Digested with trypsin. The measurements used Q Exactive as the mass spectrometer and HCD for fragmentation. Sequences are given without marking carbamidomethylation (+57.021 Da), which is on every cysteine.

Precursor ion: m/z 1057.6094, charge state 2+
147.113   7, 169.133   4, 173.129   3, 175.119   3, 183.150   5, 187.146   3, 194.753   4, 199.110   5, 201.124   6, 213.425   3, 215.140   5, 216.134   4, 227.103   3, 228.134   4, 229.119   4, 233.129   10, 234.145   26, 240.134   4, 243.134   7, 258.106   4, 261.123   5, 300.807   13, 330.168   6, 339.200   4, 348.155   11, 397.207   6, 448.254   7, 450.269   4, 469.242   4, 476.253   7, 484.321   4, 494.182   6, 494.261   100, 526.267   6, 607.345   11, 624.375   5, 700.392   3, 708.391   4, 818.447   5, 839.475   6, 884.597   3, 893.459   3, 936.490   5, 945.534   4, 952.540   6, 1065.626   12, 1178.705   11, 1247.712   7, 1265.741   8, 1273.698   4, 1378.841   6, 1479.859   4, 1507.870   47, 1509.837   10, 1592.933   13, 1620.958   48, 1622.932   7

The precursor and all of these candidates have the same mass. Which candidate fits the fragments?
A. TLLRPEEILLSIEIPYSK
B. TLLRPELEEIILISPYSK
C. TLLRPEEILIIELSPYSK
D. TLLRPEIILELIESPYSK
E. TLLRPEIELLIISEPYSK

Option A: TLLRPEEILLSIEIPYSK. Counting the matched b and y ions gives 16 for A, 8 for B, 12 for C, 9 for D and 11 for E.

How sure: 99%
Labelled peaks:
147.113: y1
234.145: y2
397.207: y3
494.261: y4
607.345: y5
936.490: y8
215.140: b2
484.321: b4
839.475: b7
952.540: b8
1065.626: b9
1178.705: b10
1265.741: b11
1378.841: b12
1507.870: b13
1620.958: b14
216.134: y2-H2O
476.253: y4-H2O
1247.712: b11-H2O
624.375: b11-H2O^2
187.146: a2
173.129: LS-CO internal
201.124: LS internal
227.103: PE internal
233.129: PY-CO internal
243.134: EI internal
261.123: PY internal
330.168: SIE internal
348.155: PYS internal